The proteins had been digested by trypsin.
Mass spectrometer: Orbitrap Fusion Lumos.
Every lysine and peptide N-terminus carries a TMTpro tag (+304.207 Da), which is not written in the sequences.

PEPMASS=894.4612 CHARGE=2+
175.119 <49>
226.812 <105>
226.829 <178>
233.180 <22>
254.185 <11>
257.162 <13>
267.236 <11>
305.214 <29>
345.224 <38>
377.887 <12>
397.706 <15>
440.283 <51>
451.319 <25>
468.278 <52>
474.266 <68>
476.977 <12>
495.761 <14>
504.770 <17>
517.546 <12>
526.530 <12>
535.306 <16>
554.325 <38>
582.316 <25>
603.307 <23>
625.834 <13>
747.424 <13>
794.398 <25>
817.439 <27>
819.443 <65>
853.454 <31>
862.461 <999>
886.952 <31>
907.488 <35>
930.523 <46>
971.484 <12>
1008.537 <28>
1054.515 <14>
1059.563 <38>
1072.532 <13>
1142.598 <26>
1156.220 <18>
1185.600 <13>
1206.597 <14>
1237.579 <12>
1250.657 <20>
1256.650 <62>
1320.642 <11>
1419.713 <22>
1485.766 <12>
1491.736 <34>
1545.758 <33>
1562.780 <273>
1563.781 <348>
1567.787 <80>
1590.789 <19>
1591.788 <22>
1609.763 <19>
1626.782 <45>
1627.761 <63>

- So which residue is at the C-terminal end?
  Arginine, R.

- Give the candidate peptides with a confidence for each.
  1. YNM[Oxidation]ELTLEEAVR: very strong, 99%

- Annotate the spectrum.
  y1 (175.12) | y3 (345.22) | y4 (474.27) | y5 (603.31) | y7 (817.44) | y8 (930.52) | y9 (1059.56) | y10 (1206.60) | y11 (1320.64) | b1 (468.28) | b2 (582.32) | b5 (971.48) | b6 (1072.53) | b7 (1185.60) | y2-NH3 (257.16) | y10-CH4SO (1142.60) | y11-CH4SO (1256.65) | b4-CH4SO (794.40) | b5-CH4SO (907.49) | b6-H2O (1054.52) | b8-CH4SO (1250.66) | a1 (440.28) | a2 (554.33) | precursor-CH4SO++ (862.46) | intact tag (305.21)

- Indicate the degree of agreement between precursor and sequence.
  Against the calculated m/z of 894.4621, the error is -1.0 ppm.

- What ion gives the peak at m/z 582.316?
  At m/z 582.316 the ion is b2, which denotes the first 2 residues (YN), charge 1+.